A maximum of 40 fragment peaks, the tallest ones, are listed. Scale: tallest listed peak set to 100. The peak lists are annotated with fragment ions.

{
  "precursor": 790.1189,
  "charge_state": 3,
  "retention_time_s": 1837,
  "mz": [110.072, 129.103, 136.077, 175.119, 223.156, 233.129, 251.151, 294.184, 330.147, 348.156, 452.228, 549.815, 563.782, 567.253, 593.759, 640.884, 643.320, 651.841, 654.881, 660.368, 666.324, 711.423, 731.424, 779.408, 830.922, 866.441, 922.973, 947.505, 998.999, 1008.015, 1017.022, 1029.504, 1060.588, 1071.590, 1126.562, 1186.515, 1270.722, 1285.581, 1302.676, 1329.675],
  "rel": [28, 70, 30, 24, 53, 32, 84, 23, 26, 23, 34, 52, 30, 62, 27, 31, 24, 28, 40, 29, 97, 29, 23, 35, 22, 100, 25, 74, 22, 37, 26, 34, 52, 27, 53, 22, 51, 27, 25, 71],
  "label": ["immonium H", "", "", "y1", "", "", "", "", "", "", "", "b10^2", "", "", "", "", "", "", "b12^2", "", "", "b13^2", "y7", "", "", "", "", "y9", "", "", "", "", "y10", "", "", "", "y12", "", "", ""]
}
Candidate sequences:
1. KVNIVVHGHNPLLSEMIVAAAR | 60%
Observed mass: 2367.335 Da
Likely interfering peptide: IHMEEDAGKLIHQGTIATSPYSLVDYNR [z=4] - b2 (251.151), y3 (452.228), y4 (567.253), y5 (666.324), y6 (779.408), y7 (866.441), y8 (1029.504), y9 (1126.562)

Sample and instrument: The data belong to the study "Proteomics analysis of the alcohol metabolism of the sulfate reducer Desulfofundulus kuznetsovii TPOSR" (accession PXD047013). The specimen is from Desulfofundulus sp. TPOSR. Enzyme: trypsin. Mass spectrometer: Orbitrap Exploris 480. Fragmentation method: HCD.